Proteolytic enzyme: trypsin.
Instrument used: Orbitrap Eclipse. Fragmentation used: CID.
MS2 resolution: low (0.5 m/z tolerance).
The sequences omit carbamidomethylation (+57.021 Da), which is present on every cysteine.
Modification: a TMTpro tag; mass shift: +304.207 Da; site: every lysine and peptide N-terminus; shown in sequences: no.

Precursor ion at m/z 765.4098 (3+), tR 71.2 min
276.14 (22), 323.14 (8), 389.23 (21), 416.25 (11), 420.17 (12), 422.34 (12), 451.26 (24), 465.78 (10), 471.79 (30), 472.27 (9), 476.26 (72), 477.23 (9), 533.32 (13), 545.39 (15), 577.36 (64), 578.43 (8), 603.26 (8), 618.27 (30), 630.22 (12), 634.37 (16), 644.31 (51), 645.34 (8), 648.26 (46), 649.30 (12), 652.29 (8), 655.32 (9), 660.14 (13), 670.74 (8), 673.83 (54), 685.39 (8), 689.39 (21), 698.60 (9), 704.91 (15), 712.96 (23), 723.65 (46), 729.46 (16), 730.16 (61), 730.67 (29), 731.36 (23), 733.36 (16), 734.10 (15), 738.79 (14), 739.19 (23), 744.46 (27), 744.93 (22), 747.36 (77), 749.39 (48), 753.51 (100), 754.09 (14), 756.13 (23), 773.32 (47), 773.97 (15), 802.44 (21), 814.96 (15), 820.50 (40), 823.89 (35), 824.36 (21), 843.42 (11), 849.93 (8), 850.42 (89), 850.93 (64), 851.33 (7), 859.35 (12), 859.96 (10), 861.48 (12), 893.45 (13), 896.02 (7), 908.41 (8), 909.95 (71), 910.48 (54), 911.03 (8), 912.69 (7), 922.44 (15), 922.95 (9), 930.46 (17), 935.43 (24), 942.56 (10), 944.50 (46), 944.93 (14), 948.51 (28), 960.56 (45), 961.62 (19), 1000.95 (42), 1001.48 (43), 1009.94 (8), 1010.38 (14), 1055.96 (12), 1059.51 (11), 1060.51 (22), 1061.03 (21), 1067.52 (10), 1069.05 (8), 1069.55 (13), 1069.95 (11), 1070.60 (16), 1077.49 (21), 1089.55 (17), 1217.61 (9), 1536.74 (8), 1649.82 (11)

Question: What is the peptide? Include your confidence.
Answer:
1. LGDVATVEQEQATATSITR: high

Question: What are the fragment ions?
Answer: y2 276.14; y3 389.23; y4 476.26; y5 577.36; y6 648.26; y7 749.39; y8 820.50; y9 948.51; y10 1077.49; y11(2+) 603.26; b4 689.39; b6 861.48; b7 960.56; b8 1089.55; b9 1217.61; b10(2+) 673.83; b12(2+) 773.32; b13(2+) 823.89; b14(2+) 859.35; b15(2+) 909.95; b17(2+) 1009.94; b18(2+) 1061.03; y8-18 802.44; y10-18 1059.51; b7-18 942.56; b13-18(2+) 814.96; b14-18(2+) 850.42; b16-18(2+) 944.50; b17-18(2+) 1000.95; y4 13C 477.23; y5 13C 578.43; y6 13C 649.30; b7 13C 961.62

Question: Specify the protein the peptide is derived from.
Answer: RND multidrug efflux transporter, Acriflavin resistance protein (KY5_2148c, A0A291Q6M6), residues 260 to 278.

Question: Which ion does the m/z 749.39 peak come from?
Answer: At m/z 749.39: y7, corresponding to the last 7 residues (TATSITR), charge 1+.

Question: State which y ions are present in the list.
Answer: y2, y3, y4, y5, y6, y7, y8, y9, y10 and y11.